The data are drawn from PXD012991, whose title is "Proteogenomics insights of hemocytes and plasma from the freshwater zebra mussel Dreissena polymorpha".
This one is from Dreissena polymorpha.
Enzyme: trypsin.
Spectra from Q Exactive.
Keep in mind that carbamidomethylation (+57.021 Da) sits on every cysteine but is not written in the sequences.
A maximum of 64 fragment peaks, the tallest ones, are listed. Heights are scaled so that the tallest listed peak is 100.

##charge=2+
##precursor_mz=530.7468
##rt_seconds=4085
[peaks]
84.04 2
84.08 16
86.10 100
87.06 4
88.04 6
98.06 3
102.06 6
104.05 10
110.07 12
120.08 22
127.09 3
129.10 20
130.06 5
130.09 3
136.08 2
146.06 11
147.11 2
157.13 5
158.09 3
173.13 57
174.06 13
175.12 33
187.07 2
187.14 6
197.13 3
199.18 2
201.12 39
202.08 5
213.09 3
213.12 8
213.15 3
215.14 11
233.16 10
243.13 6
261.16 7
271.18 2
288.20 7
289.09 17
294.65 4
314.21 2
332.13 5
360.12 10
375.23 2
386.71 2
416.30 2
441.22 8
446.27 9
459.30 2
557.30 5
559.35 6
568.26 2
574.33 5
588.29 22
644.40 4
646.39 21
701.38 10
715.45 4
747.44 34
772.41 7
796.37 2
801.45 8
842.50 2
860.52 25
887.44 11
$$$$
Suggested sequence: (ac)-MDAIFHER 99%
Modifications: acetylation on the N-terminus | Chemical formula: C46H69N13O14S | Calculated mass: 1059.4808 Da | Error: -1.6 ppm | Bonds covered: 6 of 7 | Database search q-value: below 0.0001 | From protein: Ataxin-3 homolog (DPMN_095771, A0A9D4L8K9) | Order taken from the database: H6-E7
Fragment ions: immonium E-H2O = 84.04; immonium L/I = 86.10; immonium D = 88.04; immonium E = 102.06; immonium M = 104.05; immonium H = 110.07; immonium F = 120.08; a1 = 146.06; y1-NH3 = 158.09; b1 = 174.06; y1 = 175.12; internal DA = 187.07; internal IF-CO = 233.16; internal IF = 261.16; b2 = 289.09; y4²⁺ = 294.65; a3 = 332.13; b3 = 360.12; y6²⁺ = 386.71; y3 = 441.22; y4 = 588.29; y5 = 701.38; y6 = 772.41; y7 = 887.44